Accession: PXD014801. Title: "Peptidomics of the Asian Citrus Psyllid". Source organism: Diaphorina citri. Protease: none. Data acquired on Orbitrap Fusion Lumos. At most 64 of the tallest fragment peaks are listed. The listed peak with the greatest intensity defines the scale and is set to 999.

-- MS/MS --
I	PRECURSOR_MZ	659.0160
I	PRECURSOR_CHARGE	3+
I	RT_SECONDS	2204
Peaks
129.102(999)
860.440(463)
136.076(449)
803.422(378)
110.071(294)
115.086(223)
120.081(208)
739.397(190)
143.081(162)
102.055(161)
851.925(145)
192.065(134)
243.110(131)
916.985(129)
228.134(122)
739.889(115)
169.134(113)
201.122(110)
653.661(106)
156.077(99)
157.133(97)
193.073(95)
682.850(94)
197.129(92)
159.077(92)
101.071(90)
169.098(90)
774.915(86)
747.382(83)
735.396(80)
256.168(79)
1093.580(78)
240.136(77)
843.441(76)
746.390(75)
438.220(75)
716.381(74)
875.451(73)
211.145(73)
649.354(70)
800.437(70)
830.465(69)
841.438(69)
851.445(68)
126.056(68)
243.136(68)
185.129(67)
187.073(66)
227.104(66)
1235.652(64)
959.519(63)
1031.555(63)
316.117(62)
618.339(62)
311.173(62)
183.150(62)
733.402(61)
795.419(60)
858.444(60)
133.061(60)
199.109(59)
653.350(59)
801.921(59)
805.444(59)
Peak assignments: {"y7": 735.40, "y10 +TEK": 1093.58, "y12 +AA": 1235.65, "y12++": 618.34, "y13++ +E": 682.85, "y14++ +L": 739.40, "y15++ +A": 774.92, "y16++ +G": 803.42, "y17++ +N": 860.44, "y18++ +I": 916.99, "b2 +AA": 143.08, "b3 +I": 256.17, "y17-H2O++": 851.45, "y17-NH3++": 851.93, "a2": 115.09, "prec-NH3+++": 653.35, "internal NGA": 243.11, "E immonium": 102.06}
Proposed peptides:
- AAINGALEAATEKSKDLSSV [90%]
Mods: none; Precursor mass error: -0.4 ppm; Cleavages seen: 9 of 19; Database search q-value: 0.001; Organism: Diaphorina citri; Neutral mass: 1974.026 Da; Stretches of unproven order: T11-K13, S14-V20